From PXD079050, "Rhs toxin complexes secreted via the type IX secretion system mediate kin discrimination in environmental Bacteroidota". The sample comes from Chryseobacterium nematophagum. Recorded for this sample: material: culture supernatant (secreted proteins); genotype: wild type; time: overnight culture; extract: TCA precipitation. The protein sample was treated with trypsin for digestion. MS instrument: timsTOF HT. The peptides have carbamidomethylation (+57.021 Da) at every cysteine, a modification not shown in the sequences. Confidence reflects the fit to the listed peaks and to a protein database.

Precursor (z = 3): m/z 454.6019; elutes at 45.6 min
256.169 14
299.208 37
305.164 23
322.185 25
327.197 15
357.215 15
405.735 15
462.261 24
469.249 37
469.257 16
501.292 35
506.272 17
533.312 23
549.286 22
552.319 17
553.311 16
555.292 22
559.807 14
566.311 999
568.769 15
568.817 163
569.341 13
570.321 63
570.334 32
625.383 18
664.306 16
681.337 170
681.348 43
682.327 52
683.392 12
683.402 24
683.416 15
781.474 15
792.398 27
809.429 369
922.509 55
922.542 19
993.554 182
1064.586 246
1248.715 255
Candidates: {"LLAAALKDPFFR": "very strong, 99%"}
Modified residues: none
Calculated mass: 1360.7867 Da
Intensity explained: 77%
Residues the ladder does not order: L2-A3, F11-R12
Fragment annotation:
- 256.17: int. LAA
- 305.16: y2-17
- 322.19: y2
- 357.22: int. LKD
- 469.26: y3
- 549.29: y4-17
- 559.81: y10-17(2+)
- 566.31: y4
- 664.31: y5-17
- 681.34: y5
- 792.40: y6-17
- 809.43: y6
- 922.51: y7
- 993.55: y8
- 1064.59: y9
- 1248.72: y11